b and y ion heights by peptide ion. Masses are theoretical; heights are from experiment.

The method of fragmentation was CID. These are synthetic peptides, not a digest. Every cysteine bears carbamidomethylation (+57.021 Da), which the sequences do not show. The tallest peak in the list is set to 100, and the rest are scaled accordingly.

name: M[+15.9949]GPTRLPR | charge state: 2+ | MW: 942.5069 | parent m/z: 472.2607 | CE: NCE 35
m/z	intensité	attribution
175.119	83	y(1)
205.064	11	b(2)
271.182	11	y(4)^2+
272.172	85	y(2)
280.136	5	b(5)^2+
302.117	11	b(3)
321.706	8	y(5)^2+
336.679	20	b(6)^2+
370.232	49	y(6)^2+
385.205	100	b(7)^2+
385.256	100	y(3)
398.743	62	y(7)^2+
403.165	13	b(4)
541.357	18	y(4)
559.266	77	b(5)
642.405	28	y(5)
672.350	78	b(6)
739.457	5	y(6)
769.403	73	b(7)
796.479	21	y(7)

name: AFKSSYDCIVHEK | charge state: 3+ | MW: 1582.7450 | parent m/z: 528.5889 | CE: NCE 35
m/z	intensité	attribution
207.111	2	y(3)^2+
219.113	8	b(2)
256.645	1	y(4)^2+
261.140	1	b(5)^2+
276.155	8	y(2)
313.187	1	y(5)^2+
347.208	2	b(3)
393.202	35	y(6)^2+
400.185	4	b(7)^2+
413.214	15	y(3)
434.240	5	b(4)
450.716	7	y(7)^2+
480.200	3	b(8)^2+
512.283	42	y(4)
521.272	3	b(5)
532.247	1	y(8)^2+
536.742	1	b(9)^2+
575.763	6	y(9)^2+
586.276	2	b(10)^2+
619.280	57	y(10)^2+
625.367	15	y(5)
654.806	14	b(11)^2+
683.327	100	y(11)^2+
684.335	29	b(6)
719.327	20	b(12)^2+
756.861	12	y(12)^2+
785.397	12	y(6)
799.362	15	b(7)
900.424	3	y(7)
959.393	10	b(8)
1072.477	2	b(9)
1150.520	1	y(9)
1171.545	3	b(10)
1237.552	1	y(10)

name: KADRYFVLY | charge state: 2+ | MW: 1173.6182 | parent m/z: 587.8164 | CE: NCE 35
m/z	intensité	attribution
182.081	3	y(1)
200.139	1	b(2)
236.137	1	b(4)^2+
295.165	11	y(2)
315.166	2	b(3)
391.203	2	b(6)^2+
394.234	1	y(3)
430.737	1	y(6)^2+
440.737	17	b(7)^2+
471.267	3	b(4)
497.279	100	b(8)^2+
541.302	1	y(4)
634.331	2	b(5)
704.365	1	y(5)
781.399	7	b(6)
860.466	5	y(6)
880.468	29	b(7)
975.493	3	y(7)
993.552	10	b(8)
1046.531	10	y(8)

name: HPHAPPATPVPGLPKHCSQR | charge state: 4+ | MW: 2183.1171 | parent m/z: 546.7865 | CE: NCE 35
m/z	intensité	attribution
175.119	3	y(1)
195.608	1	y(3)^2+
213.112	1	b(6)^3+
222.111	1	b(4)^2+
235.119	12	b(2)
270.473	4	b(8)^3+
270.638	4	b(5)^2+
272.470	1	y(6)^3+
303.178	1	y(2)
319.164	4	b(6)^2+
342.515	1	y(8)^3+
344.153	3	y(5)^2+
354.682	8	b(7)^2+
361.522	2	y(9)^3+
368.198	1	b(11)^3+
372.178	2	b(3)
387.205	2	b(12)^3+
390.210	2	y(3)
393.873	33	y(10)^3+
405.206	34	b(8)^2+
408.201	1	y(6)^2+
424.900	5	b(13)^3+
426.896	1	y(11)^3+
443.215	6	b(4)
453.733	5	b(9)^2+
456.727	1	y(7)^2+
457.251	3	b(14)^3+
492.930	9	y(13)^3+
499.949	6	b(15)^3+
503.267	42	b(10)^2+
513.269	2	y(8)^2+
540.268	17	b(5)
541.780	1	y(9)^2+
550.240	1	y(4)
551.793	1	b(11)^2+
580.304	1	b(12)^2+
581.310	14	y(16)^3+
590.306	100	y(10)^2+
604.989	2	y(17)^3+
636.846	4	b(13)^2+
637.320	2	b(6)
639.840	6	y(11)^2+
650.676	9	y(18)^3+
670.676	4	b(19)^3+
683.027	3	y(19)^3+
685.372	1	b(14)^2+
687.299	3	y(5)
688.367	63	y(12)^2+
708.358	6	b(7)
738.891	8	y(13)^2+
749.420	2	b(15)^2+
774.409	3	y(14)^2+
809.405	14	b(8)
815.394	1	y(6)
822.936	5	y(15)^2+
906.458	1	b(9)
906.981	1	y(17)^2+
912.447	1	y(7)
941.481	1	b(18)^2+
975.510	1	y(18)^2+
1005.510	2	b(19)^2+
1005.526	2	b(10)
1025.531	1	y(8)
1102.579	1	b(11)